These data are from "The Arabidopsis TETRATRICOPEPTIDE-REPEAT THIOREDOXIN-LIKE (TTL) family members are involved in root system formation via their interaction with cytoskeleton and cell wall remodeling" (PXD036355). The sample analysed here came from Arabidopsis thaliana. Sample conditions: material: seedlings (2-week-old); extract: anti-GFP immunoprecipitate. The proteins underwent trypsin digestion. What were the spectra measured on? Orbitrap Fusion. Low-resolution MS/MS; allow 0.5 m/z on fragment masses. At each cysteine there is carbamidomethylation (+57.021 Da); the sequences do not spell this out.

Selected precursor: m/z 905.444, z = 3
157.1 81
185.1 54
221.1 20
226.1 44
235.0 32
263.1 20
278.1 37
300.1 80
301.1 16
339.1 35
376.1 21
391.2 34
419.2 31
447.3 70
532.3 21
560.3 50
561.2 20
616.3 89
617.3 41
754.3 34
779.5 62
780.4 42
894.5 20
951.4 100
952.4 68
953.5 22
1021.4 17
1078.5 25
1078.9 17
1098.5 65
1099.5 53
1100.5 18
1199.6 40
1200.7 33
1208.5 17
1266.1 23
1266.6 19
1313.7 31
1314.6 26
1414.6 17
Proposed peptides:
#1 ALDFILGW(diox)HLDTTTFGDYPQIMK	more likely than not
Marked peaks: a2 = 157.1, b2 = 185.1, y2 = 278.1, b3 = 300.1, y3 = 391.2, b4 = 447.3, a5 = 532.3, b5 = 560.3, b5 isotope = 561.2, y5 = 616.3, y5 isotope = 617.3, y6 = 779.5, y7 = 894.5, y8 = 951.4, y8 isotope = 952.4, y17²⁺ = 1021.4, y18²⁺ = 1078.5, y9 = 1098.5, y9 isotope = 1099.5, y10 = 1199.6, y10 isotope = 1200.7, y20²⁺ = 1208.5, b11 = 1313.7, b11 isotope = 1314.6, b12 = 1414.6